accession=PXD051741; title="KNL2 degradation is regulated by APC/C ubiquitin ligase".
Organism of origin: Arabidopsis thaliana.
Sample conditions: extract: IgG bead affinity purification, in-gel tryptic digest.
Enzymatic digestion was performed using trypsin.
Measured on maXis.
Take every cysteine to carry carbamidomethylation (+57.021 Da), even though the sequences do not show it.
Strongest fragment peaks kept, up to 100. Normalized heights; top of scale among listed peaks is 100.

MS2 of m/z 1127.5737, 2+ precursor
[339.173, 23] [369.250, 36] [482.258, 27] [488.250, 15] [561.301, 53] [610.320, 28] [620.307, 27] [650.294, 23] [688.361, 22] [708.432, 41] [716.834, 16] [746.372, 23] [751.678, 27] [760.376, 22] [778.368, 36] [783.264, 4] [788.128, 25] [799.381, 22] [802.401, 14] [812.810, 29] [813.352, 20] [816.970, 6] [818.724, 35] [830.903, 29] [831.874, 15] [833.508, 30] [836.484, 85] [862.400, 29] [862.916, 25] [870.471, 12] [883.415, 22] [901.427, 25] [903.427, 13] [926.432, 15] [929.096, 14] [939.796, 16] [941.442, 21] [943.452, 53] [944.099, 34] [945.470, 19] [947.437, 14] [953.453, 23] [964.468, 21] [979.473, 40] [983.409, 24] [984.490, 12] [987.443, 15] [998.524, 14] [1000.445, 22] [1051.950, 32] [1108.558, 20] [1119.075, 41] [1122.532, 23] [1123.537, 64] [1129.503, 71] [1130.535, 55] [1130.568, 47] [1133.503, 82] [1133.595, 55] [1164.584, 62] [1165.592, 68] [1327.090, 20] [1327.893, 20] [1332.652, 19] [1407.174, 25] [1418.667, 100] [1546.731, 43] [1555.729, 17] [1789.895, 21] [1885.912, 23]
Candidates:
- LIAAPEIQPTAESTSAQQGWR [tentative]
Precursor neutral mass: 2253.133 Da
Peak assignments: 1418.667 y(13); 1546.731 y(14); 1885.912 y(17); 943.452 y(17) 2+; 369.250 b(4); 708.432 b(7); 836.484 b(8); 1119.075 p-NH3 2+